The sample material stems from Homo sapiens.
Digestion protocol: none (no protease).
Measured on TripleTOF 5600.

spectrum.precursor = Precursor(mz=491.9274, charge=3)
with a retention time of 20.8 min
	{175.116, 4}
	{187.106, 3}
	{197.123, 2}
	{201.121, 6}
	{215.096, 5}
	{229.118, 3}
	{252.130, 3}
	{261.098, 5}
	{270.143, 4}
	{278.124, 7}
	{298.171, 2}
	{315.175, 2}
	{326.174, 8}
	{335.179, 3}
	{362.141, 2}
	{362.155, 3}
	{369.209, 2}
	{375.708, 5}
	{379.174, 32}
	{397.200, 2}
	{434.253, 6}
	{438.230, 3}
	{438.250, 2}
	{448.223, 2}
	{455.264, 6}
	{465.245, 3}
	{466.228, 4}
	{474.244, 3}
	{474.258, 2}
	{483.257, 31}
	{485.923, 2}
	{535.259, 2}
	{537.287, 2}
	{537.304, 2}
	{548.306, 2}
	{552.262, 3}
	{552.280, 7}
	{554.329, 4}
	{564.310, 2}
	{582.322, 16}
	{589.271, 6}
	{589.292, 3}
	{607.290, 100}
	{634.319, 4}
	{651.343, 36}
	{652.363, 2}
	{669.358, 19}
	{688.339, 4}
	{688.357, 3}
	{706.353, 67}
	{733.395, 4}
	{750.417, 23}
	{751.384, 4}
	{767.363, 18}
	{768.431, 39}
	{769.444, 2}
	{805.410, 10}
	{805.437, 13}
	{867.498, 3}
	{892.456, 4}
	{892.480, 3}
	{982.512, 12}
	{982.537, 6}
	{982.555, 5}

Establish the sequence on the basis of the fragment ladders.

A precursor at m/z 491.9274 with charge 3+ means a neutral mass of 1472.760 Da.

Starting from water plus a proton (19.018), the y series reads from the C-terminus:
y1 175.116: +156.098 = R
y2 278.124: +103.008 = C
y3 379.174: +101.050 = T
y5 607.290: +228.116 = a gap that may be D + L/I, or E + V (this step gives no order)
y6 706.353: +99.063 = V
y7 805.437: +99.084 = V
y8 892.456: +87.019 = S
From the final y ion to the whole peptide (MH+): 581.31 = a stretch that the mass alone does not identify

b series | from N-terminus | start H+ (1.007):
b2 197.123: +196.116 = a gap that may be P + V (this step gives no order)
b3 298.171: +101.048 = T
b4 369.209: +71.038 = A
b5 483.257: +114.048 = N
b6 582.322: +99.065 = V
b7 669.358: +87.036 = S
b8 768.431: +99.073 = V
b9 867.498: +99.067 = V
b10 982.512: +115.014 = D

Joining the ladders at b 982.512 and y 379.174: 113.09 = L/I

The steps fix [196.116 Da]TANVSVVDLTCR, where a mass stands for residues that they leave open. Each L may be isoleucine.

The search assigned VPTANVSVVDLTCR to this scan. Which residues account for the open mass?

- VP: calculated 196.121, observed 196.116
Peptide mass: 1472.766 Da (calculated).

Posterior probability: 0.98
Assigned peaks: y1 = 175.116 | VS internal = 187.106 | b2 = 197.123 | DL-CO internal = 201.121 | DL internal = 229.118 | PTA-H2O internal = 252.130 | y2-NH3 = 261.098 | PTA internal = 270.143 | y2 = 278.124 | b3 = 298.171 | y3-NH3 = 362.155 | b4 = 369.209 | y3 = 379.174 | y8-NH3++ = 438.230 | a5 = 455.264 | b5-H2O = 465.245 | b5-NH3 = 466.228 | y4-H2O = 474.244 | b5 = 483.257 | parent-H2O+++ = 485.923 | a6 = 554.329 | b6-H2O = 564.310 | b6 = 582.322 | y5-H2O = 589.271 | y5 = 607.290 | b7-H2O = 651.343 | b7 = 669.358 | y6-H2O = 688.339 | y6 = 706.353 | b8-H2O = 750.417 | b8-NH3 = 751.384 | b8 = 768.431 | b8 13C = 769.444 | y7 = 805.437 | b9 = 867.498 | y8 = 892.456 | b10 = 982.512